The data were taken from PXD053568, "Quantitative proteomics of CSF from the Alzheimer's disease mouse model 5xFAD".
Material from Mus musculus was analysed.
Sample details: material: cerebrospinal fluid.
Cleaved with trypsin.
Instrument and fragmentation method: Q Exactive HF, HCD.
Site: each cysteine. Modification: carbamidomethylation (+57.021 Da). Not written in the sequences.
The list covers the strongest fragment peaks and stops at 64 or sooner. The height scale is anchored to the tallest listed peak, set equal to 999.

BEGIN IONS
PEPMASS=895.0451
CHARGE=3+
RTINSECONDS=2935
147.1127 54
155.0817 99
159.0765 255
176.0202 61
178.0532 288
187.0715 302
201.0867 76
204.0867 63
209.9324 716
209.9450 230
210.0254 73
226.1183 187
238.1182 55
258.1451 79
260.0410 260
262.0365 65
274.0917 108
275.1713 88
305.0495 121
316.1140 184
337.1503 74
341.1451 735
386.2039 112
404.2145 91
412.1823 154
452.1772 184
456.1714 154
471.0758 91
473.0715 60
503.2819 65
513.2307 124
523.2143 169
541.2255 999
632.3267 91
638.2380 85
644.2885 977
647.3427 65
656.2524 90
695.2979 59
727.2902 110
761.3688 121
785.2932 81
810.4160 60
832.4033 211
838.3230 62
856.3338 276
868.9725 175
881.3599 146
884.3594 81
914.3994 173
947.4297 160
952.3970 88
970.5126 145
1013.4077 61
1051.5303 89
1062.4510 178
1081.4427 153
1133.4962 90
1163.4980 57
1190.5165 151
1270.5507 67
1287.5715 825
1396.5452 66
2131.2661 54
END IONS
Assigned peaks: 147.1127: y1 +K | 275.1713: y2 +Q | 404.2145: y3 +E | 503.2819: y4 +V | 632.3267: y5 +E | 761.3688: y6 +E | 832.4033: y7 +A | 947.4297: y8 +D | 1062.4510: y9 +D | 1133.4962: y10 +A | 1190.5165: y11 +G | 1287.5715: y12 +P | 644.2885: y12++ | 914.3994: y18++ | 187.0715: b2 +DA | 316.1140: b3 +E | 541.2255: b6 +PGA | 656.2524: b7 +D | 727.2902: b8 +A | 856.3338: b9 +E | 1081.4427: b12 +PGA | 1396.5452: b15 +DAE | 258.1451: y2-NH3 | 386.2039: y3-H2O | 1270.5507: y12-NH3 | 452.1772: b5-H2O | 523.2143: b6-H2O | 638.2380: b7-H2O | 838.3230: b9-H2O | 159.0765: a2 | 513.2307: a6 | 155.0817: PG internal | 201.0867: AE internal | 226.1183: PGA internal | 341.1451: PGAD internal | 412.1823: PGADA internal | 456.1714: PGADD internal
Match: DAEPGADAEPGADAEPGADDAEEVEQK, probability 99%
Molecular formula: C108H163N29O51; Precursor mass error: +3.1 ppm; Intensity explained: 70%; Bonds covered: 19 of 26